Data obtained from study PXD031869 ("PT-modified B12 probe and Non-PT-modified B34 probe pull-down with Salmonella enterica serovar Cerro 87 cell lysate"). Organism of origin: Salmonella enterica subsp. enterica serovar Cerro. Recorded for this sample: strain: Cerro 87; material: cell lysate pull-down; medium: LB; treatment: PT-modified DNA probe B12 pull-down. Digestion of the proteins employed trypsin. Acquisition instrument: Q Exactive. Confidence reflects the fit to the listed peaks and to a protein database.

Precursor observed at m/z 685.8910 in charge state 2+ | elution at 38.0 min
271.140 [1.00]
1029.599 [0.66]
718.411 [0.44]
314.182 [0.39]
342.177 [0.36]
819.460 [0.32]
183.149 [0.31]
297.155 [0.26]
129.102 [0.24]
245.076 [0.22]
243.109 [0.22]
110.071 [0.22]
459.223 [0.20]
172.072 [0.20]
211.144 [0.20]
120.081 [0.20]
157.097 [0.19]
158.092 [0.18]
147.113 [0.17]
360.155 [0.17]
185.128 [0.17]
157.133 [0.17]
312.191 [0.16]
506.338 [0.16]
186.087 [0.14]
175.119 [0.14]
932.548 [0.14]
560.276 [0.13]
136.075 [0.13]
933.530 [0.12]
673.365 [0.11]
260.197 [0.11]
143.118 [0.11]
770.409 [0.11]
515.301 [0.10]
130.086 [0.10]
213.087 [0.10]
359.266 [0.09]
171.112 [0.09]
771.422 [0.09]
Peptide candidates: {"VGNAPITPDFVLK": "90%"}
Precursor mass error: +5.0 ppm | Cleavages seen: 10 of 12 | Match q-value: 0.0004 | Precursor neutral mass: 1369.767 Da
Peak labels:
120.081: imm F
129.102: a2
130.086: y1-NH3
147.113: y1
157.097: b2
158.092: internal NA-CO
172.072: internal GN
183.149: internal PI-CO
186.087: internal NA
211.144: internal PI
213.087: internal PD
243.109: internal GNA
260.197: y2
271.140: b3
312.191: internal PIT
314.182: a4
342.177: b4
359.266: y3
360.155: internal PDF
459.223: internal PDFV
506.338: y4
515.301: y9++
718.411: y6
819.460: y7
932.548: y8
1029.599: y9